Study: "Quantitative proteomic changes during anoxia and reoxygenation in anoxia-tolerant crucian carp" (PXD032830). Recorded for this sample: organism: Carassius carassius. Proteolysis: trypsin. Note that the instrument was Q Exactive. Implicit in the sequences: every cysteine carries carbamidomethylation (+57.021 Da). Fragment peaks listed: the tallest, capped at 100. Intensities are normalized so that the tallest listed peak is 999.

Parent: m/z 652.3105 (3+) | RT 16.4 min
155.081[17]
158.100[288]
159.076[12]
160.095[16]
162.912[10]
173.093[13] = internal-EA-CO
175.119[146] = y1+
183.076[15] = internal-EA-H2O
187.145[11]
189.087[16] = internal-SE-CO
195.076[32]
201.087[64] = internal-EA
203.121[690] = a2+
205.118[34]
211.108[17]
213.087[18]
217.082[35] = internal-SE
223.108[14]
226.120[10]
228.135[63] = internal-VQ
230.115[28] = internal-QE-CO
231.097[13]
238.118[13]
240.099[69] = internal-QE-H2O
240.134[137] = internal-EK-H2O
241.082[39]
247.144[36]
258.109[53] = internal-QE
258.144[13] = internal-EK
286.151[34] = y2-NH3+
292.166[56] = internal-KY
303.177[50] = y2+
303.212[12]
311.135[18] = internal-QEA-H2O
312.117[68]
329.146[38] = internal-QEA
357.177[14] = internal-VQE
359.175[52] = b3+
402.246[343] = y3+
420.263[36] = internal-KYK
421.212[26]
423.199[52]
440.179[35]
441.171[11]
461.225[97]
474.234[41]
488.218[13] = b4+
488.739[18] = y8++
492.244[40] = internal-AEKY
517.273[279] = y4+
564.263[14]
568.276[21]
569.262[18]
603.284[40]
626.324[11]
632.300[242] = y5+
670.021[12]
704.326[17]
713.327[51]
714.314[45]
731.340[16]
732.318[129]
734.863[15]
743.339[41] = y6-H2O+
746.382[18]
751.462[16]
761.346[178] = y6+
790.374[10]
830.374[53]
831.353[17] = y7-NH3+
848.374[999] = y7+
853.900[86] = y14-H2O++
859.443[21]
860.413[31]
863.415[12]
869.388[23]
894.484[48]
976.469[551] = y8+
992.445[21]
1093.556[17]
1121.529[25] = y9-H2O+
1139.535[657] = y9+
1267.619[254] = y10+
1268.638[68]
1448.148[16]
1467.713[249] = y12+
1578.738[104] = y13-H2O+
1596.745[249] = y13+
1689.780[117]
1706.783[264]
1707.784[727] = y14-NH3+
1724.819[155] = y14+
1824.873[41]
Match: MVQEAEKYKSEDDVQR
Estimated probability: 99%
Mods: none; Elemental formula: C81H131N23O31S; Monoisotopic mass: 1953.9102 Da; Precursor error: -0.3 ppm; Backbone bonds with an ion: 13 of 15; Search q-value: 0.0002; Neutral mass: 1953.910 Da; Order taken from the database: M1-V2, A5-E6